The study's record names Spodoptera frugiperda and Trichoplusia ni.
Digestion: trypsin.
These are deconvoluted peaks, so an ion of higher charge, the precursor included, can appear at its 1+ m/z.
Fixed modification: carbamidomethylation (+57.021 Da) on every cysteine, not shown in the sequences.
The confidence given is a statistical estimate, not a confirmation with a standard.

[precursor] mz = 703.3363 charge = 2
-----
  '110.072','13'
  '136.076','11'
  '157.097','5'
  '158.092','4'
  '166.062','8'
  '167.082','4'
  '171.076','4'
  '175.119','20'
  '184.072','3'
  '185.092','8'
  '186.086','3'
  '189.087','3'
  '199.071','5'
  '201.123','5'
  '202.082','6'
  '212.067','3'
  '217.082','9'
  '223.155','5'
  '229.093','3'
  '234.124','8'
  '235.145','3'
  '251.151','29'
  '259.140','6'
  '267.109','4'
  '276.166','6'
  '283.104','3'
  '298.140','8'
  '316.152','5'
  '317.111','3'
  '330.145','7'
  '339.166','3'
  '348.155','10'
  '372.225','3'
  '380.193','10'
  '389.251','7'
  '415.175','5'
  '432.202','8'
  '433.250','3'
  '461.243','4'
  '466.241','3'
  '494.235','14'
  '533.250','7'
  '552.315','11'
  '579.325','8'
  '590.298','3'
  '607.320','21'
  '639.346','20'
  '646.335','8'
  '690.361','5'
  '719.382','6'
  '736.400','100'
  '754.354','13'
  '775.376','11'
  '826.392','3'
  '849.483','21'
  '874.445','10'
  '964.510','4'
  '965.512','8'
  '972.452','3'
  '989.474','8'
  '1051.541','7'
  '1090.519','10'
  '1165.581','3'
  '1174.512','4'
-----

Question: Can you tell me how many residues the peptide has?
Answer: It contains 12 residues.

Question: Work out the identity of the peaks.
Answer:
- 175.119: y1+ +R
- 432.202: y3+ +PC
- 533.250: y4+ +T
- 646.335: y5+ +I
- 775.376: y6+ +E
- 874.445: y7+ +V
- 989.474: y8+ +D
- 1090.519: y9+ +T
- 217.082: b2+ +N[Deamidated]T
- 316.152: b3+ +V
- 158.092: y1-NH3+
- 415.175: y3-NH3+
- 972.452: y8-NH3+
- 199.071: b2-H2O+
- 298.140: b3-H2O+
- 189.087: a2+

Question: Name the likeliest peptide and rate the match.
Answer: N[Deamidated]TVTDVEITPCR
Est. probability: 98%
Also possible: none close

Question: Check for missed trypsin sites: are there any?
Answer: Zero missed sites.

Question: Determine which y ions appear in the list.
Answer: y1, y3, y4, y5, y6, y7, y8 and y9.

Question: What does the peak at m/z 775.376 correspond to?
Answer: The annotation at m/z 775.376 is y6+, which stands for the last 6 residues (EITPCR), charge 1+.